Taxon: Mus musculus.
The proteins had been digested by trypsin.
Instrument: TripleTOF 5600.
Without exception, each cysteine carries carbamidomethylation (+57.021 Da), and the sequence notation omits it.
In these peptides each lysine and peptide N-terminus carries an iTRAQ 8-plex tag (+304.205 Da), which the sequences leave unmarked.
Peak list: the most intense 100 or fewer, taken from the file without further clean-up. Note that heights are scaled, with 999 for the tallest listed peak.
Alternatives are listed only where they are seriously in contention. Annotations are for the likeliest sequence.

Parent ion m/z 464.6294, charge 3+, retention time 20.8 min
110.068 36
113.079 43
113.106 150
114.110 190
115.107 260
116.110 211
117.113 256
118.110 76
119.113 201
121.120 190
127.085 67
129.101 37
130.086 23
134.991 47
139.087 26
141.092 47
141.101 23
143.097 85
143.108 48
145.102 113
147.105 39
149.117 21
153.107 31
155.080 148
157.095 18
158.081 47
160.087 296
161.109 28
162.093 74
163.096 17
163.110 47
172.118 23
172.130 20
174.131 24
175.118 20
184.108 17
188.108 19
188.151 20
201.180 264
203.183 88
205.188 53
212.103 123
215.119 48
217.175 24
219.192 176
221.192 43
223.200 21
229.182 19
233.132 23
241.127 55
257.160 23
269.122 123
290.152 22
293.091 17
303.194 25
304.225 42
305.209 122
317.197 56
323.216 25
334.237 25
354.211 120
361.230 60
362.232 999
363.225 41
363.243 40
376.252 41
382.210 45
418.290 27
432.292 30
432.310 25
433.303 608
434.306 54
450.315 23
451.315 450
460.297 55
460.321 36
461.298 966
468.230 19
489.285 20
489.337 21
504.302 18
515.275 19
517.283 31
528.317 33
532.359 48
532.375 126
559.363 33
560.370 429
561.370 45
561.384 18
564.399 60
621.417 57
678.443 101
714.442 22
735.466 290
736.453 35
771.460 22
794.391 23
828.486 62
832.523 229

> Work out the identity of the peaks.
- 451.315: y1 +K
- 564.399: y2 +L
- 621.417: y3 +G
- 678.443: y4 +G
- 735.466: y5 +G
- 832.523: y6 +P
- 362.232: b1 +G
- 461.298: b2 +V
- 560.370: b3 +V
- 714.442: b5 +PG
- 771.460: b6 +G
- 828.486: b7 +G
- 334.237: a1
- 433.303: a2
- 532.375: a3
- 127.085: int PG-CO
- 155.080: int PG
- 212.103: int PGG
- 269.122: int PGGG
- 305.209: tag ion
- 113.106: reporter ion
- 114.110: reporter ion
- 115.107: reporter ion
- 116.110: reporter ion
- 117.113: reporter ion
- 118.110: reporter ion
- 119.113: reporter ion
- 121.120: reporter ion
- 434.306: a2 13C
- 561.370: b3 13C

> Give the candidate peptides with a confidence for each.
GVVPGGGLK
Confidence in the match: 99%
Alternative assignments: none in contention

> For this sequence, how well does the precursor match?
Theory gives m/z 464.6325; the error is then -6.7 ppm.

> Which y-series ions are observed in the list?
y1, y2, y3, y4, y5 and y6.